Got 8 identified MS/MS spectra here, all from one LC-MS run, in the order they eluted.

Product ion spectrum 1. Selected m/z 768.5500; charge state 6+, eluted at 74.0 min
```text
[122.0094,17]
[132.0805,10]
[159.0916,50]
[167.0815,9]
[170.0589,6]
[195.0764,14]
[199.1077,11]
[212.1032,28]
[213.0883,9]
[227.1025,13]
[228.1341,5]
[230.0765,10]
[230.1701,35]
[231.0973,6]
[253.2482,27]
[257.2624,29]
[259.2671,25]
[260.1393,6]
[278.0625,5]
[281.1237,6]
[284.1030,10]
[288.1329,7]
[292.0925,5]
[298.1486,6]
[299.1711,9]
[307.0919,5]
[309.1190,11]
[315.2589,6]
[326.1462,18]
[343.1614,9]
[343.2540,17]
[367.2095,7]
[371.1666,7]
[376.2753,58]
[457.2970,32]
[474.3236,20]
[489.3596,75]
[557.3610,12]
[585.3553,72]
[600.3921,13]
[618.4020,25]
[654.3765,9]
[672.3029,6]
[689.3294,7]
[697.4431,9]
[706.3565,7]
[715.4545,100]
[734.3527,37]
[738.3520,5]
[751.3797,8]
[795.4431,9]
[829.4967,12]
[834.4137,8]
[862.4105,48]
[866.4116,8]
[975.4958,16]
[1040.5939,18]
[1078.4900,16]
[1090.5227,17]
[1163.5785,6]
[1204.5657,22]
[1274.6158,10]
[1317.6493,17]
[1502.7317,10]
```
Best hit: [+229.1629]-LNQC[+45.9877]QLDNINALEPDHRVESEAGLTETWNPNNPELK[+229.1629] 90%
Measured neutral mass: 4605.256 Da
Annotated peaks:
```text
[122.0094,17] (unassigned)
[132.0805,10] (unassigned)
[159.0916,50] (immonium W)
[167.0815,9] (unassigned)
[170.0589,6] (unassigned)
[195.0764,14] (unassigned)
[199.1077,11] (int EP-CO)
[212.1032,28] (int NP)
[213.0883,9] (int PD)
[227.1025,13] (int EP)
[228.1341,5] (int NI)
[230.0765,10] (int DN)
[230.1701,35] (intact tag)
[231.0973,6] (int TE)
[253.2482,27] (unassigned)
[257.2624,29] (unassigned)
[259.2671,25] (unassigned)
[260.1393,6] (int TW-CO)
[278.0625,5] (int QC[+45.9877])
[281.1237,6] (unassigned)
[284.1030,10] (unassigned)
[288.1329,7] (int TW)
[292.0925,5] (unassigned)
[298.1486,6] (unassigned)
[299.1711,9] (int INA)
[307.0919,5] (unassigned)
[309.1190,11] (unassigned)
[315.2589,6] (a1)
[326.1462,18] (int NPN)
[343.1614,9] (int LDN)
[343.2540,17] (b1)
[367.2095,7] (unassigned)
[371.1666,7] (unassigned)
[376.2753,58] (y1)
[457.2970,32] (b2)
[474.3236,20] (unassigned)
[489.3596,75] (y2)
[557.3610,12] (a3)
[585.3553,72] (b3)
[600.3921,13] (y3-H2O)
[618.4020,25] (y3)
[654.3765,9] (unassigned)
[672.3029,6] (unassigned)
[689.3294,7] (unassigned)
[697.4431,9] (y4-H2O)
[706.3565,7] (a4)
[715.4545,100] (y4)
[734.3527,37] (b4)
[738.3520,5] (unassigned)
[751.3797,8] (unassigned)
[795.4431,9] (unassigned)
[829.4967,12] (y5)
[834.4137,8] (a5)
[862.4105,48] (b5)
[866.4116,8] (unassigned)
[975.4958,16] (b6)
[1040.5939,18] (y7)
[1078.4900,16] (unassigned)
[1090.5227,17] (b7)
[1163.5785,6] (unassigned)
[1204.5657,22] (b8)
[1274.6158,10] (b20-NH3 2+)
[1317.6493,17] (b9)
[1502.7317,10] (b11)
```

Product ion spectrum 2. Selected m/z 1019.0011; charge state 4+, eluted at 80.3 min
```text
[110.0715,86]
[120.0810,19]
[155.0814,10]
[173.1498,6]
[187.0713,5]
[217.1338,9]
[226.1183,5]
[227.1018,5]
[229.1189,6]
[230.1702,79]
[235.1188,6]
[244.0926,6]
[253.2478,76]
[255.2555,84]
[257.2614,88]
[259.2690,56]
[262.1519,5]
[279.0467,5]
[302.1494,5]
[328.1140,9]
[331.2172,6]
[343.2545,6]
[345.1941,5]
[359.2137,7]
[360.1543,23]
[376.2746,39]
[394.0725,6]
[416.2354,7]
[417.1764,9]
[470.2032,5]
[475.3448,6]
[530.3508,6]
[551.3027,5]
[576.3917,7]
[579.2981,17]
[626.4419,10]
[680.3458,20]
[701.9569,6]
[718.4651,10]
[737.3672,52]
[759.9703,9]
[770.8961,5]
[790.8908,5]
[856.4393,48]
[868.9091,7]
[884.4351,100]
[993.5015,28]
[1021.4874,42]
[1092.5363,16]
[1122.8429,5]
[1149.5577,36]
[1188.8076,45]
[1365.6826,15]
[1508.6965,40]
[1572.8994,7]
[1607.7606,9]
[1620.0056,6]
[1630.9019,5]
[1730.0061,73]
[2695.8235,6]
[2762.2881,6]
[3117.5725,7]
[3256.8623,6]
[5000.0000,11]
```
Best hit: [+229.1629]-EGYTGFHAGPFDVEC[+45.9877]EDVDPDDVDK[+229.1629]LAATVK[+229.1629] 90%
Measured neutral mass: 4071.975 Da
Annotated peaks:
```text
[110.0715,86] (immonium H)
[120.0810,19] (immonium F)
[155.0814,10] (int GP)
[173.1498,6] (unassigned)
[187.0713,5] (unassigned)
[217.1338,9] (unassigned)
[226.1183,5] (int AGP)
[227.1018,5] (unassigned)
[229.1189,6] (int VE)
[230.1702,79] (intact tag)
[235.1188,6] (unassigned)
[244.0926,6] (unassigned)
[253.2478,76] (unassigned)
[255.2555,84] (unassigned)
[257.2614,88] (unassigned)
[259.2690,56] (unassigned)
[262.1519,5] (unassigned)
[279.0467,5] (int EC[+45.9877])
[302.1494,5] (int GPF)
[328.1140,9] (int DPD)
[331.2172,6] (a1)
[343.2545,6] (unassigned)
[345.1941,5] (unassigned)
[359.2137,7] (b1)
[360.1543,23] (int PFD)
[376.2746,39] (y1)
[394.0725,6] (int C[+45.9877]ED)
[416.2354,7] (b2)
[417.1764,9] (int GPFD)
[470.2032,5] (unassigned)
[475.3448,6] (y2)
[530.3508,6] (unassigned)
[551.3027,5] (a3)
[576.3917,7] (y3)
[579.2981,17] (b3)
[626.4419,10] (unassigned)
[680.3458,20] (b4)
[701.9569,6] (y9 2+)
[718.4651,10] (y5)
[737.3672,52] (b5)
[759.9703,9] (unassigned)
[770.8961,5] (unassigned)
[790.8908,5] (unassigned)
[856.4393,48] (a6)
[868.9091,7] (b14 2+)
[884.4351,100] (b6)
[993.5015,28] (a7)
[1021.4874,42] (b7)
[1092.5363,16] (b8)
[1122.8429,5] (unassigned)
[1149.5577,36] (b9)
[1188.8076,45] (y7)
[1365.6826,15] (unassigned)
[1508.6965,40] (b12)
[1572.8994,7] (unassigned)
[1607.7606,9] (b13)
[1620.0056,6] (unassigned)
[1630.9019,5] (unassigned)
[1730.0061,73] (y12)
[2695.8235,6] (unassigned)
[2762.2881,6] (unassigned)
[3117.5725,7] (unassigned)
[3256.8623,6] (unassigned)
[5000.0000,11] (unassigned)
```

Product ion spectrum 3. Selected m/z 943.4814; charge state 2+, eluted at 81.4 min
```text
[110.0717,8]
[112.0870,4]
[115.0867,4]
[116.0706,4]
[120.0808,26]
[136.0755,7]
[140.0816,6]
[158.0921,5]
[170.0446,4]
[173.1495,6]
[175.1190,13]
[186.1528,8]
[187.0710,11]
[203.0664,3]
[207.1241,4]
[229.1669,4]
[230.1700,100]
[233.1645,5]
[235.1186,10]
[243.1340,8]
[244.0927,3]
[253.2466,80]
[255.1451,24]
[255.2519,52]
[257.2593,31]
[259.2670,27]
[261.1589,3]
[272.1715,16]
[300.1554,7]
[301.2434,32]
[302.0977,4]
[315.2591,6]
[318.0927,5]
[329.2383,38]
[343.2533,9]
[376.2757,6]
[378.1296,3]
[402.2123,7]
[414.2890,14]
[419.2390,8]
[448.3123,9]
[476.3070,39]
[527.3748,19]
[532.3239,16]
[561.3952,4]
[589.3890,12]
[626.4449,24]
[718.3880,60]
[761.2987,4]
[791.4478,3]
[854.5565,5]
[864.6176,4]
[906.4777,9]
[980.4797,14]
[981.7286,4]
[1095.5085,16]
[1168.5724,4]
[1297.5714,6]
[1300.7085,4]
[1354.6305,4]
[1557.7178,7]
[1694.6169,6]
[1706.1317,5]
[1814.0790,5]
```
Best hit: [TMT6plex]-VFISDDFDGELFPR 99%
Modifications: a TMT 6/10/11-plex tag on the N-terminus; Bonds covered: 10 of 13; Measured neutral mass: 1884.948 Da
Annotated peaks:
```text
[110.0717,8] (unassigned)
[112.0870,4] (immonium R-NH3)
[115.0867,4] (unassigned)
[116.0706,4] (unassigned)
[120.0808,26] (immonium F)
[136.0755,7] (unassigned)
[140.0816,6] (unassigned)
[158.0921,5] (y1-NH3)
[170.0446,4] (unassigned)
[173.1495,6] (unassigned)
[175.1190,13] (y1)
[186.1528,8] (unassigned)
[187.0710,11] (int GE)
[203.0664,3] (int SD)
[207.1241,4] (unassigned)
[229.1669,4] (unassigned)
[230.1700,100] (intact tag)
[233.1645,5] (int FI-CO)
[235.1186,10] (unassigned)
[243.1340,8] (int EL)
[244.0927,3] (unassigned)
[253.2466,80] (unassigned)
[255.1451,24] (y2-NH3)
[255.2519,52] (unassigned)
[257.2593,31] (unassigned)
[259.2670,27] (unassigned)
[261.1589,3] (int FI)
[272.1715,16] (y2)
[300.1554,7] (int GEL)
[301.2434,32] (a1)
[302.0977,4] (int DGE)
[315.2591,6] (unassigned)
[318.0927,5] (int SDD)
[329.2383,38] (b1)
[343.2533,9] (unassigned)
[376.2757,6] (unassigned)
[378.1296,3] (int DDF)
[402.2123,7] (y3-NH3)
[414.2890,14] (unassigned)
[419.2390,8] (y3)
[448.3123,9] (a2)
[476.3070,39] (b2)
[527.3748,19] (unassigned)
[532.3239,16] (y4)
[561.3952,4] (a3)
[589.3890,12] (b3)
[626.4449,24] (unassigned)
[718.3880,60] (y6)
[761.2987,4] (unassigned)
[791.4478,3] (b5)
[854.5565,5] (unassigned)
[864.6176,4] (unassigned)
[906.4777,9] (b6)
[980.4797,14] (y8)
[981.7286,4] (unassigned)
[1095.5085,16] (y9)
[1168.5724,4] (b8)
[1297.5714,6] (y11)
[1300.7085,4] (unassigned)
[1354.6305,4] (b10)
[1557.7178,7] (y13)
[1694.6169,6] (unassigned)
[1706.1317,5] (unassigned)
[1814.0790,5] (unassigned)
```

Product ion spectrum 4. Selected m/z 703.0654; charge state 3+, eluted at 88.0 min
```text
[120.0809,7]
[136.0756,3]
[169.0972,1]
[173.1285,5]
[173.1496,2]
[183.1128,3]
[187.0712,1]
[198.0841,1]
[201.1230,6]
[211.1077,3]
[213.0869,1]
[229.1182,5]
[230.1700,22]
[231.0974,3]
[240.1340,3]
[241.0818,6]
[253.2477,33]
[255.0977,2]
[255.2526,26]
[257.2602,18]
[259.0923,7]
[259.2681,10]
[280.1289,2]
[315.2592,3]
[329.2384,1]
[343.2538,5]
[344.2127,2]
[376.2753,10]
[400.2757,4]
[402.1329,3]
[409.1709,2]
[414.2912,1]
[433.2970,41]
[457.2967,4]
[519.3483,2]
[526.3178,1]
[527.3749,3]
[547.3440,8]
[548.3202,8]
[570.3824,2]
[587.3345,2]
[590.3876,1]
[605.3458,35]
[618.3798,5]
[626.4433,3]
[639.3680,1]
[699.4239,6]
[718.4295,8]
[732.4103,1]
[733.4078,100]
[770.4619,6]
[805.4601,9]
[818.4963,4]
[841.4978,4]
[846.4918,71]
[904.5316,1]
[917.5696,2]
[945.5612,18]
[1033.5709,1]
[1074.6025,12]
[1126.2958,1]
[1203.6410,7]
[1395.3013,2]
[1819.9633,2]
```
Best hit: [TMT6plex]-LGFADLVEEVSLGDGK[TMT6plex] 99%
Modifications: a TMT 6/10/11-plex tag on the N-terminus and a TMT 6/10/11-plex tag on K16; Bonds covered: 15 of 15; Measured neutral mass: 2106.174 Da
Annotated peaks:
```text
[120.0809,7] (immonium F)
[136.0756,3] (unassigned)
[169.0972,1] (unassigned)
[173.1285,5] (int SL-CO)
[173.1496,2] (unassigned)
[183.1128,3] (int SL-H2O)
[187.0712,1] (int AD)
[198.0841,1] (unassigned)
[201.1230,6] (int SL)
[211.1077,3] (unassigned)
[213.0869,1] (unassigned)
[229.1182,5] (int DL)
[230.1700,22] (intact tag)
[231.0974,3] (int EE-CO)
[240.1340,3] (unassigned)
[241.0818,6] (int EE-H2O)
[253.2477,33] (unassigned)
[255.0977,2] (unassigned)
[255.2526,26] (unassigned)
[257.2602,18] (unassigned)
[259.0923,7] (int EE)
[259.2681,10] (unassigned)
[280.1289,2] (unassigned)
[315.2592,3] (a1)
[329.2384,1] (unassigned)
[343.2538,5] (b1)
[344.2127,2] (unassigned)
[376.2753,10] (y1)
[400.2757,4] (b2)
[402.1329,3] (unassigned)
[409.1709,2] (unassigned)
[414.2912,1] (unassigned)
[433.2970,41] (y2)
[457.2967,4] (unassigned)
[519.3483,2] (a3)
[526.3178,1] (unassigned)
[527.3749,3] (unassigned)
[547.3440,8] (b3)
[548.3202,8] (y3)
[570.3824,2] (unassigned)
[587.3345,2] (y4-H2O)
[590.3876,1] (a4)
[605.3458,35] (y4)
[618.3798,5] (b4)
[626.4433,3] (unassigned)
[639.3680,1] (unassigned)
[699.4239,6] (unassigned)
[718.4295,8] (y5)
[732.4103,1] (unassigned)
[733.4078,100] (b5)
[770.4619,6] (unassigned)
[805.4601,9] (y6)
[818.4963,4] (a6)
[841.4978,4] (unassigned)
[846.4918,71] (b6)
[904.5316,1] (y7)
[917.5696,2] (a7)
[945.5612,18] (b7)
[1033.5709,1] (y8)
[1074.6025,12] (b8)
[1126.2958,1] (unassigned)
[1203.6410,7] (b9)
[1395.3013,2] (unassigned)
[1819.9633,2] (unassigned)
```

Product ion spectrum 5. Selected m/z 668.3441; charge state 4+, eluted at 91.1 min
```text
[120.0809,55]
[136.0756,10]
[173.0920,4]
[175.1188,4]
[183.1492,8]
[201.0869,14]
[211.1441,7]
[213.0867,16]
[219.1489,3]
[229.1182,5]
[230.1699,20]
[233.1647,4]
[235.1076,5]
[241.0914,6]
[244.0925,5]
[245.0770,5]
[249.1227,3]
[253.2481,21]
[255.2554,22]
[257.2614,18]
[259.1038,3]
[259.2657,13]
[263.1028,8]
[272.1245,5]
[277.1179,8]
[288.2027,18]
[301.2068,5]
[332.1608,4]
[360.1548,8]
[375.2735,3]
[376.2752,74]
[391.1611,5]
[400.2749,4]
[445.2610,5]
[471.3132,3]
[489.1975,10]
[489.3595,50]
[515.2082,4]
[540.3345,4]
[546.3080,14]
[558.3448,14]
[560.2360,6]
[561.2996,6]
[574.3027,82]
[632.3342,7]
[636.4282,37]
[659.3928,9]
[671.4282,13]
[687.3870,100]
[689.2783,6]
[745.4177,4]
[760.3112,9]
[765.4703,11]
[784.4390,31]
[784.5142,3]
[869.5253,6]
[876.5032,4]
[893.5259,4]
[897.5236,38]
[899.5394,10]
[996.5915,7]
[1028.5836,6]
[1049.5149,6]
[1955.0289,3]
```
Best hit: [TMT6plex]-AVASLIDEYFSNGDVDLAASDLR 99%
Modifications: a TMT 6/10/11-plex tag on the N-terminus; Bonds covered: 13 of 22; Measured neutral mass: 2669.347 Da
Annotated peaks:
```text
[120.0809,55] (immonium F)
[136.0756,10] (immonium Y)
[173.0920,4] (unassigned)
[175.1188,4] (y1)
[183.1492,8] (unassigned)
[201.0869,14] (unassigned)
[211.1441,7] (unassigned)
[213.0867,16] (unassigned)
[219.1489,3] (unassigned)
[229.1182,5] (unassigned)
[230.1699,20] (intact tag)
[233.1647,4] (unassigned)
[235.1076,5] (unassigned)
[241.0914,6] (unassigned)
[244.0925,5] (unassigned)
[245.0770,5] (unassigned)
[249.1227,3] (unassigned)
[253.2481,21] (unassigned)
[255.2554,22] (unassigned)
[257.2614,18] (unassigned)
[259.1038,3] (unassigned)
[259.2657,13] (unassigned)
[263.1028,8] (unassigned)
[272.1245,5] (unassigned)
[277.1179,8] (unassigned)
[288.2027,18] (y2)
[301.2068,5] (b1)
[332.1608,4] (unassigned)
[360.1548,8] (unassigned)
[375.2735,3] (unassigned)
[376.2752,74] (unassigned)
[391.1611,5] (unassigned)
[400.2749,4] (b2)
[445.2610,5] (unassigned)
[471.3132,3] (b3)
[489.1975,10] (unassigned)
[489.3595,50] (unassigned)
[515.2082,4] (unassigned)
[540.3345,4] (b4-H2O)
[546.3080,14] (unassigned)
[558.3448,14] (b4)
[560.2360,6] (unassigned)
[561.2996,6] (y5)
[574.3027,82] (unassigned)
[632.3342,7] (y6)
[636.4282,37] (unassigned)
[659.3928,9] (unassigned)
[671.4282,13] (b5)
[687.3870,100] (unassigned)
[689.2783,6] (unassigned)
[745.4177,4] (y7)
[760.3112,9] (unassigned)
[765.4703,11] (unassigned)
[784.4390,31] (unassigned)
[784.5142,3] (b6)
[869.5253,6] (unassigned)
[876.5032,4] (unassigned)
[893.5259,4] (unassigned)
[897.5236,38] (unassigned)
[899.5394,10] (b7)
[996.5915,7] (unassigned)
[1028.5836,6] (b8)
[1049.5149,6] (unassigned)
[1955.0289,3] (unassigned)
```
Looks chimeric with: [TMT6plex]-ASGELPLVGNSAPDFEAEAVFDQEFIK[TMT6plex], 5+, precursor 668.55. Ions: 376.2752: y1 | 445.2610: b3 | 489.3595: y2 | 574.3027: b4 | 636.4282: y3 | 687.3870: b5 | 765.4703: y4 | 784.4390: b6 | 893.5259: y5 | 897.5236: b7 | 996.5915: b8

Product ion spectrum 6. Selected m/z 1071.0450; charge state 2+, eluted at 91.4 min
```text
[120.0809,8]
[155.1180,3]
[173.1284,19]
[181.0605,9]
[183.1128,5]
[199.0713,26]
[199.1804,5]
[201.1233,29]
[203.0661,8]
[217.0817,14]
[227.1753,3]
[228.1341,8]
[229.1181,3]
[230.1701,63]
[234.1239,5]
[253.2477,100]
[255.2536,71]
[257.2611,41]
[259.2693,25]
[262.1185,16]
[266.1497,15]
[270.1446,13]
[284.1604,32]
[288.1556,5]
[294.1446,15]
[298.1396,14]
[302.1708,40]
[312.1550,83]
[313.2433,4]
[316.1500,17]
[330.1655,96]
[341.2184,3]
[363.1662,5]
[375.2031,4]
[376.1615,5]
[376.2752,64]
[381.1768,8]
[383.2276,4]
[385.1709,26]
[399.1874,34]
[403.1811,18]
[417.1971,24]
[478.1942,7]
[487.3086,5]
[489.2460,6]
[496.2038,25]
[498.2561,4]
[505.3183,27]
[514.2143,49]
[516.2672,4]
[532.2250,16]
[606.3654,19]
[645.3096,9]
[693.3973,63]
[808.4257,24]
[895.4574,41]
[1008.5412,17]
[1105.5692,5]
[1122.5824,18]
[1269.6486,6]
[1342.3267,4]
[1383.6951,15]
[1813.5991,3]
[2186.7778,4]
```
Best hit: [Acetyl]-SSLSDLINFNLSDSTEK[TMT6plex] 99%
Modifications: acetylation on the N-terminus and a TMT 6/10/11-plex tag on K17; Bonds covered: 15 of 16; Measured neutral mass: 2140.075 Da
Annotated peaks:
```text
[120.0809,8] (immonium F)
[155.1180,3] (unassigned)
[173.1284,19] (int SL-CO)
[181.0605,9] (unassigned)
[183.1128,5] (int SL-H2O)
[199.0713,26] (b2-H2O)
[199.1804,5] (int LI-CO)
[201.1233,29] (int SL)
[203.0661,8] (int SD)
[217.0817,14] (b2)
[227.1753,3] (int LI)
[228.1341,8] (int IN)
[229.1181,3] (int DL)
[230.1701,63] (intact tag)
[234.1239,5] (int NF-CO)
[253.2477,100] (unassigned)
[255.2536,71] (unassigned)
[257.2611,41] (unassigned)
[259.2693,25] (unassigned)
[262.1185,16] (int NF)
[266.1497,15] (unassigned)
[270.1446,13] (int SLS-H2O)
[284.1604,32] (unassigned)
[288.1556,5] (int SLS)
[294.1446,15] (unassigned)
[298.1396,14] (int LSD-H2O)
[302.1708,40] (a3)
[312.1550,83] (b3-H2O)
[313.2433,4] (unassigned)
[316.1500,17] (int LSD)
[330.1655,96] (b3)
[341.2184,3] (int LIN)
[363.1662,5] (unassigned)
[375.2031,4] (int INF)
[376.1615,5] (int NFN)
[376.2752,64] (y1)
[381.1768,8] (unassigned)
[383.2276,4] (unassigned)
[385.1709,26] (unassigned)
[399.1874,34] (b4-H2O)
[403.1811,18] (int SLSD)
[417.1971,24] (b4)
[478.1942,7] (unassigned)
[487.3086,5] (y2-H2O)
[489.2460,6] (int INFN)
[496.2038,25] (unassigned)
[498.2561,4] (unassigned)
[505.3183,27] (y2)
[514.2143,49] (b5-H2O)
[516.2672,4] (unassigned)
[532.2250,16] (b5)
[606.3654,19] (y3)
[645.3096,9] (b6)
[693.3973,63] (y4)
[808.4257,24] (y5)
[895.4574,41] (y6)
[1008.5412,17] (y7)
[1105.5692,5] (unassigned)
[1122.5824,18] (y8)
[1269.6486,6] (y9)
[1342.3267,4] (unassigned)
[1383.6951,15] (y10)
[1813.5991,3] (unassigned)
[2186.7778,4] (unassigned)
```

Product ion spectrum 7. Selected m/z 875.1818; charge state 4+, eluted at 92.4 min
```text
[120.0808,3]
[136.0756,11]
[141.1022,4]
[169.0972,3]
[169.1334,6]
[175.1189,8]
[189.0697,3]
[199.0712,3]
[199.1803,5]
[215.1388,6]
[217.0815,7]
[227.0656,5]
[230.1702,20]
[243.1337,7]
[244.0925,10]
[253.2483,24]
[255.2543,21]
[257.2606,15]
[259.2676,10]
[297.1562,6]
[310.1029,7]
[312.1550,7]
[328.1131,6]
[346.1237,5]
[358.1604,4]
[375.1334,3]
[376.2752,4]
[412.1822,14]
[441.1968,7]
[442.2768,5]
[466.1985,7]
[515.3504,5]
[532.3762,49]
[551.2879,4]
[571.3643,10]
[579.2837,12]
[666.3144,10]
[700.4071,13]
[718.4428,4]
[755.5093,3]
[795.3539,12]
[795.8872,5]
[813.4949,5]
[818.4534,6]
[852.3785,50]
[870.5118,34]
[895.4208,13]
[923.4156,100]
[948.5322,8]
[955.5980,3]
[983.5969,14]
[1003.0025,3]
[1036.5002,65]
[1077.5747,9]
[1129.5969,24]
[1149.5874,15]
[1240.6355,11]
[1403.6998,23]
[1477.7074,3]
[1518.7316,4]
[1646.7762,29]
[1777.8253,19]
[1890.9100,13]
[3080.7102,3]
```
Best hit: [+229.1629]-SC[+45.9877]ISEGAIIEDTLLMGADYYETEADK[+229.1629]R 90%
Measured neutral mass: 3496.698 Da
Annotated peaks:
```text
[120.0808,3] (unassigned)
[136.0756,11] (immonium Y)
[141.1022,4] (unassigned)
[169.0972,3] (unassigned)
[169.1334,6] (unassigned)
[175.1189,8] (y1)
[189.0697,3] (int MG)
[199.0712,3] (int SE-H2O)
[199.1803,5] (unassigned)
[215.1388,6] (int TL)
[217.0815,7] (int SE)
[227.0656,5] (unassigned)
[230.1702,20] (intact tag)
[243.1337,7] (int IE)
[244.0925,10] (int GAD)
[253.2483,24] (unassigned)
[255.2543,21] (unassigned)
[257.2606,15] (unassigned)
[259.2676,10] (unassigned)
[297.1562,6] (unassigned)
[310.1029,7] (unassigned)
[312.1550,7] (unassigned)
[328.1131,6] (int EDT-H2O)
[346.1237,5] (int EDT)
[358.1604,4] (int IED)
[375.1334,3] (int MGAD)
[376.2752,4] (unassigned)
[412.1822,14] (unassigned)
[441.1968,7] (unassigned)
[442.2768,5] (unassigned)
[466.1985,7] (b2)
[515.3504,5] (y2-NH3)
[532.3762,49] (y2)
[551.2879,4] (a3)
[571.3643,10] (unassigned)
[579.2837,12] (b3)
[666.3144,10] (b4)
[700.4071,13] (unassigned)
[718.4428,4] (y4)
[755.5093,3] (unassigned)
[795.3539,12] (b5)
[795.8872,5] (unassigned)
[813.4949,5] (unassigned)
[818.4534,6] (unassigned)
[852.3785,50] (b6)
[870.5118,34] (unassigned)
[895.4208,13] (a7)
[923.4156,100] (b7)
[948.5322,8] (y6)
[955.5980,3] (unassigned)
[983.5969,14] (unassigned)
[1003.0025,3] (unassigned)
[1036.5002,65] (b8)
[1077.5747,9] (y7)
[1129.5969,24] (unassigned)
[1149.5874,15] (b9)
[1240.6355,11] (y8)
[1403.6998,23] (y9)
[1477.7074,3] (unassigned)
[1518.7316,4] (y10)
[1646.7762,29] (y12)
[1777.8253,19] (y13)
[1890.9100,13] (y14)
[3080.7102,3] (unassigned)
```
Looks chimeric with: [TMT6plex]-LLDELGIPAQDVPVDQFTPLGR, 3+, precursor 874.82. Ions: 442.2768: y4 | 571.3643: b3 | 700.4071: b4 | 813.4949: b5 | 818.4534: y7 | 870.5118: b6 | 983.5969: b7 | 1129.5969: y10

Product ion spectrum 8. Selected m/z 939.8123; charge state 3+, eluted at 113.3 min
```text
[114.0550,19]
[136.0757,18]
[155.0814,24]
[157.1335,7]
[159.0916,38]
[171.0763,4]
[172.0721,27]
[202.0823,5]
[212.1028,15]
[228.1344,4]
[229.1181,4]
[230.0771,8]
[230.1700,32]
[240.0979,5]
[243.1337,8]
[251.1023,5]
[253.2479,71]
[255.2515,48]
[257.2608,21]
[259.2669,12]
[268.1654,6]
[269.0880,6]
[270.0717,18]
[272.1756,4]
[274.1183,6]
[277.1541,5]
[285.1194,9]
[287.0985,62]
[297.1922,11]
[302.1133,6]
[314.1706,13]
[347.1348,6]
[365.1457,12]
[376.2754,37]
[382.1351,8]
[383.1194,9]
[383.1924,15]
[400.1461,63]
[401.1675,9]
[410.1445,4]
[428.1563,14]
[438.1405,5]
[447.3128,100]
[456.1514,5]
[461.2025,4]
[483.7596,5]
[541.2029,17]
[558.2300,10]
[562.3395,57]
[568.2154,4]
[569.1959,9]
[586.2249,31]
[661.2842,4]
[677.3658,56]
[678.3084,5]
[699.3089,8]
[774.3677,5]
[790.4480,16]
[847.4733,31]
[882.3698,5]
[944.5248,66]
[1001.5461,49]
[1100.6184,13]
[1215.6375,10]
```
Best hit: [Acetyl]-AGNDWLNSYLEAILDVGPGLDDAK[TMT6plex] 99%
Modifications: acetylation on the N-terminus and a TMT 6/10/11-plex tag on K24; Bonds covered: 16 of 23; Measured neutral mass: 2816.415 Da
Annotated peaks:
```text
[114.0550,19] (b1)
[136.0757,18] (immonium Y)
[155.0814,24] (int GP)
[157.1335,7] (unassigned)
[159.0916,38] (immonium W)
[171.0763,4] (b2)
[172.0721,27] (int GN)
[202.0823,5] (int NS)
[212.1028,15] (int GPG)
[228.1344,4] (int LN)
[229.1181,4] (int LD)
[230.0771,8] (int ND)
[230.1700,32] (intact tag)
[240.0979,5] (unassigned)
[243.1337,8] (int LE)
[251.1023,5] (int SY)
[253.2479,71] (unassigned)
[255.2515,48] (unassigned)
[257.2608,21] (unassigned)
[259.2669,12] (unassigned)
[268.1654,6] (int PGL)
[269.0880,6] (unassigned)
[270.0717,18] (unassigned)
[272.1756,4] (unassigned)
[274.1183,6] (int DW-CO)
[277.1541,5] (int YL)
[285.1194,9] (b3)
[287.0985,62] (int GND)
[297.1922,11] (unassigned)
[302.1133,6] (int DW)
[314.1706,13] (int LEA)
[347.1348,6] (int NSY-H2O)
[365.1457,12] (int NSY)
[376.2754,37] (y1)
[382.1351,8] (b4-H2O)
[383.1194,9] (b4-NH3)
[383.1924,15] (int PGLD)
[400.1461,63] (b4)
[401.1675,9] (int GLDD)
[410.1445,4] (unassigned)
[428.1563,14] (unassigned)
[438.1405,5] (unassigned)
[447.3128,100] (y2)
[456.1514,5] (unassigned)
[461.2025,4] (unassigned)
[483.7596,5] (unassigned)
[541.2029,17] (unassigned)
[558.2300,10] (a5)
[562.3395,57] (y3)
[568.2154,4] (b5-H2O)
[569.1959,9] (b5-NH3)
[586.2249,31] (b5)
[661.2842,4] (unassigned)
[677.3658,56] (y4)
[678.3084,5] (unassigned)
[699.3089,8] (b6)
[774.3677,5] (unassigned)
[790.4480,16] (y5)
[847.4733,31] (y6)
[882.3698,5] (b8-H2O)
[944.5248,66] (y7)
[1001.5461,49] (y8)
[1100.6184,13] (y9)
[1215.6375,10] (y10)
```

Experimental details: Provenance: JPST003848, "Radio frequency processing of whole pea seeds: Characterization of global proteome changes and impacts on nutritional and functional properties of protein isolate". The sample under study is from Lathyrus oleraceus subsp. oleraceus. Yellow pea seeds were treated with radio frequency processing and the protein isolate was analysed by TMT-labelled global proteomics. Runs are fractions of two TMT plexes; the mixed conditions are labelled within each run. The sample: material: seed protein isolate. Digestion was done with trypsin. Instrument = Q Exactive.